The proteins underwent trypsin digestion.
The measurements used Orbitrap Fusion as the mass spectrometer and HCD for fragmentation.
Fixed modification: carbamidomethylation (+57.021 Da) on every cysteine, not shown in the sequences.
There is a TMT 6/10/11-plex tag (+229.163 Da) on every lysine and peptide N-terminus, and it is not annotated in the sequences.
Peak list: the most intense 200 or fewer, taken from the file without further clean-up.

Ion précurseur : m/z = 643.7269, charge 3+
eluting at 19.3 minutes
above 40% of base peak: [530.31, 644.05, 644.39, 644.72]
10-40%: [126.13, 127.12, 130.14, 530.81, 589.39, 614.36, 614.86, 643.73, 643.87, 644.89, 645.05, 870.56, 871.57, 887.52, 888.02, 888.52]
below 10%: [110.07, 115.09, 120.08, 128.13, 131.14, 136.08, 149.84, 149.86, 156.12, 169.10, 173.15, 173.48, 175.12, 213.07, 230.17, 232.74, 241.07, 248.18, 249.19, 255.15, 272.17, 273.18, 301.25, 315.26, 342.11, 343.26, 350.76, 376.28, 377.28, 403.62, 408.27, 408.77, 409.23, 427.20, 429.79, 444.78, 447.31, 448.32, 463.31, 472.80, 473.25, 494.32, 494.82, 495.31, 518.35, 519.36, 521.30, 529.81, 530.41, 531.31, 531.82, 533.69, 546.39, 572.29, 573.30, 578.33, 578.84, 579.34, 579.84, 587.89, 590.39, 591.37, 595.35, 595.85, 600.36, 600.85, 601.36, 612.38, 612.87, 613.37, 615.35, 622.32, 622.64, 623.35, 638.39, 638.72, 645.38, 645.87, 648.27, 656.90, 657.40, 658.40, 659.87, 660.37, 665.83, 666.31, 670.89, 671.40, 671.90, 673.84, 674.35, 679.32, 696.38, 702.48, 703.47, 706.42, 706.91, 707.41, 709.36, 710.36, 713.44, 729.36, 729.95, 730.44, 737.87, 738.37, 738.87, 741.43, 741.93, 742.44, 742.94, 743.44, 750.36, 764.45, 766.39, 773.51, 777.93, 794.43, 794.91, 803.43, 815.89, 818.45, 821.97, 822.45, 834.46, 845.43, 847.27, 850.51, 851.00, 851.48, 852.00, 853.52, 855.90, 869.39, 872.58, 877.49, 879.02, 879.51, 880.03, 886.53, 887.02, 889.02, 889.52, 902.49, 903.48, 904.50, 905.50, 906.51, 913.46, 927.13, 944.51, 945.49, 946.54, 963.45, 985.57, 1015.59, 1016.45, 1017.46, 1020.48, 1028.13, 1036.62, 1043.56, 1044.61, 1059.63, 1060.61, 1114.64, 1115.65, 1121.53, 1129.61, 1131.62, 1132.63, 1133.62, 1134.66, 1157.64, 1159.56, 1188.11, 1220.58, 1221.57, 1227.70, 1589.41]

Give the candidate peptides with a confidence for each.
IKDEDPAIAAAK [almost certain, 99%]

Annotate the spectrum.
376.28: y1; 447.31: y2; 518.35: y3; 589.39: y4; 702.48: y5; 773.51: y6; 870.56: y7; 1114.64: y9; 343.26: b1; 350.76: b2++; 408.27: b3++; 472.80: b4++; 530.31: b5++; 578.84: b6++; 1227.70: b7; 614.36: b7++; 670.89: b8++; 706.42: b9++; 741.93: b10++; 521.30: b5-H2O++; 315.26: a1; 643.73: parent+++; 169.10: internal-PA; 230.17: whole tag; 126.13: tag reporter; 127.12: tag reporter; 128.13: tag reporter; 130.14: tag reporter; 131.14: tag reporter; 377.28: y1 iso1; 408.77: b3++ iso1; 448.32: y2 iso1; 519.36: y3 iso1; 530.81: b5++ iso1; 531.31: b5++ iso2; 531.82: b5++ iso3; 579.34: b6++ iso1; 579.84: b6++ iso2; 590.39: y4 iso1; 614.86: b7++ iso1; 615.35: b7++ iso2; 671.40: b8++ iso1; 671.90: b8++ iso2; 706.91: b9++ iso1; 707.41: b9++ iso2; 742.44: b10++ iso1; 742.94: b10++ iso2; 743.44: b10++ iso3; 871.57: y7 iso1